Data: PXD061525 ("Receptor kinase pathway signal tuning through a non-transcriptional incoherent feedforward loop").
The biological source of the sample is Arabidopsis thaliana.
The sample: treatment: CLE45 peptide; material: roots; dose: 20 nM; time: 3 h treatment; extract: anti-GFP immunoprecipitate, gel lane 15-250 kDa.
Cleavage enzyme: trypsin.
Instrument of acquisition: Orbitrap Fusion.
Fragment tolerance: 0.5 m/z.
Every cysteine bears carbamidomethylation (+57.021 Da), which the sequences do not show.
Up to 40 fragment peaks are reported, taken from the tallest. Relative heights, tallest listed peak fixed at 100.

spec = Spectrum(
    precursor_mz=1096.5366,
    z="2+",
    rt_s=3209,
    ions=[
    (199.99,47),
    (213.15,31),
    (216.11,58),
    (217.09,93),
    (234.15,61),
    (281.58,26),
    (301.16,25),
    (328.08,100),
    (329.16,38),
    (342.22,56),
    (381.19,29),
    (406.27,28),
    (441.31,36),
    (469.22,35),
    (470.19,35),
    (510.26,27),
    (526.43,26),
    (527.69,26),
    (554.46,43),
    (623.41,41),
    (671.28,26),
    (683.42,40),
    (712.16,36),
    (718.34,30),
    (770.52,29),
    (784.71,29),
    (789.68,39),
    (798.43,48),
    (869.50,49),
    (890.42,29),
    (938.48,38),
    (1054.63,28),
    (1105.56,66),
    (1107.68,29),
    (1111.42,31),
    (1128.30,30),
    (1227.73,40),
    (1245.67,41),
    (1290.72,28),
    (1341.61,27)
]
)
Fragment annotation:
b2: 213.15
y2-NH3: 217.09
y2: 234.15
b3: 328.08
y4: 406.27
b4: 441.31
a5: 526.43
b5: 554.46
b6: 683.42
a7: 770.52
b7: 798.43
b8: 869.50
b11: 1245.67
b12-NH3: 1341.61
Sequence: VLDLLEDACESLLDSITAQS (confidence 99%)
Formula: C92H154N22O37S; Monoisotopic mass: 2191.0566 Da; Explained intensity: 41%